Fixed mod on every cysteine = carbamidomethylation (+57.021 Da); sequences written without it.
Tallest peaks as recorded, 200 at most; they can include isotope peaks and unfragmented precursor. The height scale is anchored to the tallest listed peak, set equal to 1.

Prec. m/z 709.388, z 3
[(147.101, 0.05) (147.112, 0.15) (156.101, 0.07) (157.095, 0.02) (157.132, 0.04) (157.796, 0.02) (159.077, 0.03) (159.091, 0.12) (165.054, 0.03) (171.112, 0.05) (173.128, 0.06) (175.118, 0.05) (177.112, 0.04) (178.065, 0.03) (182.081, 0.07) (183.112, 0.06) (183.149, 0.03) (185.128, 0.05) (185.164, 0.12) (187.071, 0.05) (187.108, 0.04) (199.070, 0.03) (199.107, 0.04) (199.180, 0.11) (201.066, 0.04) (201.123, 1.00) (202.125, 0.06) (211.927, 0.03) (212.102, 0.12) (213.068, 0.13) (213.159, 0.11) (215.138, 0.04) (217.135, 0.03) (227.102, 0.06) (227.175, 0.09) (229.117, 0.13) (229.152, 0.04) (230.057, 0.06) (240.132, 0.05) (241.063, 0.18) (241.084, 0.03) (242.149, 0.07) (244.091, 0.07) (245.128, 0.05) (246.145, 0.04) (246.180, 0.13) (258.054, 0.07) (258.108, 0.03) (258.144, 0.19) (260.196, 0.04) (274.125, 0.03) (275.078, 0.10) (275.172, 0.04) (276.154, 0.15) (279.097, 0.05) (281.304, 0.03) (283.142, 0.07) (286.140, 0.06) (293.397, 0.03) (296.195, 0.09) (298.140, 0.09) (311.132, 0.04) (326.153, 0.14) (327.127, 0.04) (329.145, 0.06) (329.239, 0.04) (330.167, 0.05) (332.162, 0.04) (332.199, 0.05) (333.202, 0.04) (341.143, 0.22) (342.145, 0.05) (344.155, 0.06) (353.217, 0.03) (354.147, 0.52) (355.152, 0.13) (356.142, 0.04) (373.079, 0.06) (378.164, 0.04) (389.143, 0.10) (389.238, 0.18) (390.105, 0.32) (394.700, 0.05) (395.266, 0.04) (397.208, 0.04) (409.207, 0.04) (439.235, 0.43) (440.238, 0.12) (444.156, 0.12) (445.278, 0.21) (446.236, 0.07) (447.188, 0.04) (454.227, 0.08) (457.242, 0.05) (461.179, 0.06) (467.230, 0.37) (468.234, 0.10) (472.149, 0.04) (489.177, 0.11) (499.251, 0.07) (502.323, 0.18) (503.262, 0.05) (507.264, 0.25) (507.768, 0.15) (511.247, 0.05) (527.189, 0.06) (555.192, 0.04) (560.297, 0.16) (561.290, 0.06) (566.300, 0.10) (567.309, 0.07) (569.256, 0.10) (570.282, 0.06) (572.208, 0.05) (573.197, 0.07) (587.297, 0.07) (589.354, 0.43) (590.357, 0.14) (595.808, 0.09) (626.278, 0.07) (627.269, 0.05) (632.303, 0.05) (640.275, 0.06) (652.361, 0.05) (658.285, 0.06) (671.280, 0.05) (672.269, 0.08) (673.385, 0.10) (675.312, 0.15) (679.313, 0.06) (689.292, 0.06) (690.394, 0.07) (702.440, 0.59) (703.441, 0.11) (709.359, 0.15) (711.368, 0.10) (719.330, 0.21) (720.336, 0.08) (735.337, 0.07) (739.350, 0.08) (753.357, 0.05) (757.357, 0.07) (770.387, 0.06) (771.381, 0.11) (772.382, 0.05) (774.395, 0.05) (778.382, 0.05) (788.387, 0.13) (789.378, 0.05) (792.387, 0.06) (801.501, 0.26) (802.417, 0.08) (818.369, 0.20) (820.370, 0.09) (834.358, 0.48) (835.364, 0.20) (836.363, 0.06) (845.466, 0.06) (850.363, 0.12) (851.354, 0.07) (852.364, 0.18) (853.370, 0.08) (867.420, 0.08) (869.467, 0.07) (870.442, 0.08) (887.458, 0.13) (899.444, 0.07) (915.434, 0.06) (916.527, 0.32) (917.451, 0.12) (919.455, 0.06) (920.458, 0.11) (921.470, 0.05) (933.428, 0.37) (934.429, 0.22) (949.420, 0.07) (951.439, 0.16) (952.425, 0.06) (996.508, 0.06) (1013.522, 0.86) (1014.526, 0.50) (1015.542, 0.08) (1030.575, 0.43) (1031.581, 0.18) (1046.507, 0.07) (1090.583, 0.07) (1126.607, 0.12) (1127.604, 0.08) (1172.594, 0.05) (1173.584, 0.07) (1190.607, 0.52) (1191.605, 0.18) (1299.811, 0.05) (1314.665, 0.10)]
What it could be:
- GK[Carbamyl]DLSMIVLLPNEIDGLQK [favoured]
- [Carbamyl]-GKDLSMIVLLPNEIDGLQK [outside chance]
Same sequence; the site is what is uncertain.
Neutral mass: 2125.142 Da
Fragment annotation (best match):
147.112 → y1
212.102 → b2-NH3
258.144 → y2-NH3
275.172 → y2
286.140 → internal-IDG
327.127 → b3-NH3
332.162 → internal-LSM
341.143 → internal-PNE
342.145 → internal-PNE isotope
344.155 → b3
394.700 → b7 2+
439.235 → b4-H2O
440.238 → b4-H2O isotope
445.278 → y4
447.188 → internal-DLSM
454.227 → internal-LPNE
457.242 → b4
507.264 → y9 2+
507.768 → y9 2+ isotope
560.297 → y5
569.256 → internal-PNEID
626.278 → internal-PNEIDG
658.285 → b6-NH3
673.385 → y6
675.312 → b6
770.387 → b7-H2O
788.387 → b7
802.417 → y7
870.442 → b8-NH3
887.458 → b8
899.444 → y8-NH3
996.508 → y9-NH3
1013.522 → y9
1014.526 → y9 isotope
1126.607 → y10
1127.604 → y10 isotope

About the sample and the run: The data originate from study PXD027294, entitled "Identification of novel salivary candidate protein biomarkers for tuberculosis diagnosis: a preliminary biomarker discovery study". Sample from Homo sapiens. Recorded for this sample: material: saliva. Digestion of the proteins employed trypsin. Acquisition: HCD on Q Exactive.